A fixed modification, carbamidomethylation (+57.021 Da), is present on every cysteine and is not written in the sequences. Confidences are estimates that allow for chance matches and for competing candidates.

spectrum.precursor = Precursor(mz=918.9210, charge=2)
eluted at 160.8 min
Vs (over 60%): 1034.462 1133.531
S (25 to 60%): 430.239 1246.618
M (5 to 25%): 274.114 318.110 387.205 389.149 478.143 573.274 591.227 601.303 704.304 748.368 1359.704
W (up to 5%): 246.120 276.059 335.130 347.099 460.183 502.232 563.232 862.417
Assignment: MADCLLVDGNFGNPASR (confidence 99%)
Mods: only the fixed ones | Formula: C76H121N23O26S2 | Mass error: -1.1 ppm | Intensity explained: 92% | Cleavages seen: 9 of 16 | Source protein: Cysteine desulfurase IscS (iscS, Q88PK8) | Location: 23-39 | Order not shown by the fragments: M1-D3, D8-G9, G12-N13, P14-R17
Labelled peaks: y10 at 1034.462, y11 at 1133.531, y12 at 1246.618, y4 at 430.239, y6 at 601.303, b5 at 591.227, b6 at 704.304, y13 at 1359.704, internal CLL at 387.205, internal DCL at 389.149, y7 at 748.368, b3 at 318.110, b4 at 478.143, a5 at 563.232, internal ADCL at 460.183, internal DCLL at 502.232, internal ADC at 347.099, y8 at 862.417

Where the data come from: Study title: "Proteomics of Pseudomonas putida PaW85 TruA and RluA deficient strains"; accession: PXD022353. The material is from Pseudomonas putida KT2440. Sample conditions: strain: PaW85 (KT2440 isogenic); material: whole cells; genotype: truA deletion; medium: M9 glucose + casamino acids; time: mid-log phase. The digestion used trypsin. The data come from LTQ Orbitrap XL.